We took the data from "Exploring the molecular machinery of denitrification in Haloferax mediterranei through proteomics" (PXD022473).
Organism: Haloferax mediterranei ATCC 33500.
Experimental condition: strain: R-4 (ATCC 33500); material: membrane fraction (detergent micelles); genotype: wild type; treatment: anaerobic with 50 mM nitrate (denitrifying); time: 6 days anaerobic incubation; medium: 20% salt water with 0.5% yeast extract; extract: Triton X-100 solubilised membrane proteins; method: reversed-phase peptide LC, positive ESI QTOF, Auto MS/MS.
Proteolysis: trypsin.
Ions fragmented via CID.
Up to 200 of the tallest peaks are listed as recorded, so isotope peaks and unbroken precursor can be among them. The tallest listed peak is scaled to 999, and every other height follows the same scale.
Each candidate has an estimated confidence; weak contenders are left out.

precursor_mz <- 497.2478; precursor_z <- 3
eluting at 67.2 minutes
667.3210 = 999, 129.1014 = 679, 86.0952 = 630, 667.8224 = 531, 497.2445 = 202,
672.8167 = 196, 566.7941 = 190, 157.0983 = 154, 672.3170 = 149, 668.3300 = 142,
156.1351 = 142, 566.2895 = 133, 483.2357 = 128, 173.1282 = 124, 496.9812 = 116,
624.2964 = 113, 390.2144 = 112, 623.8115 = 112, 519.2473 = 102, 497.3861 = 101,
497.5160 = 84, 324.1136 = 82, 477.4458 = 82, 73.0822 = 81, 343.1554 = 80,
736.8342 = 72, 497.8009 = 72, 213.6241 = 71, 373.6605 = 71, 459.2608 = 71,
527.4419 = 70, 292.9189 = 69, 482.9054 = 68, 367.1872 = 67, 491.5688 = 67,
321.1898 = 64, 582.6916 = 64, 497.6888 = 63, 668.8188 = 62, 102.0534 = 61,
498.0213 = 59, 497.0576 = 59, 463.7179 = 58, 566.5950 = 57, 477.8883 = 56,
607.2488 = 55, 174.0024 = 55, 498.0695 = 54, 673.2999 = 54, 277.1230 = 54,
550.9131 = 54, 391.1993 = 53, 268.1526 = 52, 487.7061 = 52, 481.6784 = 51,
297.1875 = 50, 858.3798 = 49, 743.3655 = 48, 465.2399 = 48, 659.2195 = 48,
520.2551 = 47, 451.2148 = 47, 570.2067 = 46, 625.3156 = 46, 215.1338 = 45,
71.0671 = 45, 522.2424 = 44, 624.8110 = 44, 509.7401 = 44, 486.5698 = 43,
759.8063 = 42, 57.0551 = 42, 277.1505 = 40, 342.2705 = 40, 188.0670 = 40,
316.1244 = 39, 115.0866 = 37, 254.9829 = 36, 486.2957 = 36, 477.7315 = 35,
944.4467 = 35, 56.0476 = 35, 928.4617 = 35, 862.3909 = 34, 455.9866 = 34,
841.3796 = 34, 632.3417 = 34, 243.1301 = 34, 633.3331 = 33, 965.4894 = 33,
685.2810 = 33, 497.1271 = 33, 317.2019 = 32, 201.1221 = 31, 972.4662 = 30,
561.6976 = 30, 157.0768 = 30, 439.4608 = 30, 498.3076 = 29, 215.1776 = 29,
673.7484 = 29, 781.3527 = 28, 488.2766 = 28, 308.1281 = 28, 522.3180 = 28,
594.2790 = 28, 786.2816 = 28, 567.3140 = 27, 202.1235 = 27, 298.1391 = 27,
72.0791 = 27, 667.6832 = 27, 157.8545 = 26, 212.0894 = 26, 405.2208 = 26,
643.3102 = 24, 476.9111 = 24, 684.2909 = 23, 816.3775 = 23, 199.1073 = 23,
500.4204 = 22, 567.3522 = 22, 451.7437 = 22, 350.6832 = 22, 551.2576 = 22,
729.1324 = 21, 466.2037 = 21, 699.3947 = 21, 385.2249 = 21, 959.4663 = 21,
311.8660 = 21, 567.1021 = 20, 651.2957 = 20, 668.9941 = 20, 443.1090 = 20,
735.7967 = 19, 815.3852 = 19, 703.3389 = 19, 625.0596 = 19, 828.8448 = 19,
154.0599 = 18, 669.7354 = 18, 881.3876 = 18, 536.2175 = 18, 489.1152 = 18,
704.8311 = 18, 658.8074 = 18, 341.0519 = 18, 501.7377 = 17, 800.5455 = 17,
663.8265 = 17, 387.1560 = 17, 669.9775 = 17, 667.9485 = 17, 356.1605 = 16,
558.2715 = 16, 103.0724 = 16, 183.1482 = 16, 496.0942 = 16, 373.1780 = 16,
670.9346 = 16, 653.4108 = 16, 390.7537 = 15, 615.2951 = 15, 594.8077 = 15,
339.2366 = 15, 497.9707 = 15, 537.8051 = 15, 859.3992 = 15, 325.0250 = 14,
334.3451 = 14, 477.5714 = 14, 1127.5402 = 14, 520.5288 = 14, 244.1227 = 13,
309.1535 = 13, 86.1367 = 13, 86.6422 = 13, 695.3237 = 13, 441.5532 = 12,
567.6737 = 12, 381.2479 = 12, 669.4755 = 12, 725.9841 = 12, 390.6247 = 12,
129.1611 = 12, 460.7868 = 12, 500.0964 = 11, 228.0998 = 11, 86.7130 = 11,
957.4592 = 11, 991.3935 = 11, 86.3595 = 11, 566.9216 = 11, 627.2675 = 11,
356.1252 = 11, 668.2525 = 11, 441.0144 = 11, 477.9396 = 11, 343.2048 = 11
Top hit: [+43.0058]-LSDLRDDLESQR
Confidence in the match: highly likely
PTMs: carbamylation on the N-terminus
Calculated mass: 1488.7168 Da
Precursor error: +3.2 ppm
Backbone bonds with an ion: 10 of 11
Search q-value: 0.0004
Protein: HEAT repeat domain-containing protein (HFX_1018, I3R3C6)
Position in protein: 74-85
Species: Haloferax mediterranei
Measured neutral mass: 1488.722 Da
Order taken from the database: Q11-R12
Ion assignments: y11++ (667.3210), a1 (129.1014), immonium L/I (86.0952), y11++ isotope (667.8224), prec+++ (497.2445), b1 (157.0983), y11++ 2nd isotope (668.3300), y9++ (566.2895), y3 (390.2144), y10++ (623.8115), y4 (519.2473), prec-NH3+++ (491.5688), immonium E (102.0534), b7 (858.3798), b6 (743.3655), y4 isotope (520.2551), y8++ (509.7401), b8-NH3++ (477.7315), y7 (862.3909), b7-NH3 (841.3796), y5 (632.3417), b10++ (594.2790), y11-NH3++ (658.8074), y3-NH3 (373.1780), y10-NH3++ (615.2951)